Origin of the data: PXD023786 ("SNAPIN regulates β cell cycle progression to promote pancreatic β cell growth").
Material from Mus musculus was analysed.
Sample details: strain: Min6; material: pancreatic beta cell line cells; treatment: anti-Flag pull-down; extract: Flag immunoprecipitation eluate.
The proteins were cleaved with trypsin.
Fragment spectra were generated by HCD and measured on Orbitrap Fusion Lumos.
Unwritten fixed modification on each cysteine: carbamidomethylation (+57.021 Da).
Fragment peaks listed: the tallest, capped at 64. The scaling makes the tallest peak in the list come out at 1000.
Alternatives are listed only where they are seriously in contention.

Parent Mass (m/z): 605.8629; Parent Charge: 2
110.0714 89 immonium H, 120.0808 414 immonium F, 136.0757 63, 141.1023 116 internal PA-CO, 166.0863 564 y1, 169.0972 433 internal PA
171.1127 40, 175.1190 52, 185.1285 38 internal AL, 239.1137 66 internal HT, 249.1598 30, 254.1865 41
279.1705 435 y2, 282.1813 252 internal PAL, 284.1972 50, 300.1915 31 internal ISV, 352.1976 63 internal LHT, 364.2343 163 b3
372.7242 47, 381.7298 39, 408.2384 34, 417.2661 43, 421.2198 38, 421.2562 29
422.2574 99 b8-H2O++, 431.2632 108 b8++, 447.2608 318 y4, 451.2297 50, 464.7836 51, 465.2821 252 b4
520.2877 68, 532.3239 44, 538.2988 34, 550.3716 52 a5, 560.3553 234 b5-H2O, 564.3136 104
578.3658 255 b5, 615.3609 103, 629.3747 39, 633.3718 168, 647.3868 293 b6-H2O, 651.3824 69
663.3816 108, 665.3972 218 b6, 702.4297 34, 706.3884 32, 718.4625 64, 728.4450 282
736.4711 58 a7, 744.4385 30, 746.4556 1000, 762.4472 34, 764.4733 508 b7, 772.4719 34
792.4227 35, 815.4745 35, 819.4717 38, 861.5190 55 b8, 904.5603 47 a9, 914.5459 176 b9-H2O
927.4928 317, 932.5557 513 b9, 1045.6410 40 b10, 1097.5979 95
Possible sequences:
1. LLHTISVPALF (0.99)
Mods: none; Elemental formula: C59H95N13O14; Calculated mass: 1209.7121 Da; Error: -0.7 ppm; Protein: Biogenesis of lysosome-related organelles complex 1 subunit 4 (Bloc1s4, Q8VED2); Protein positions: 172-182; Cleavage: one end was not made by the enzyme; Order not fixed by the main ion series: L1-H3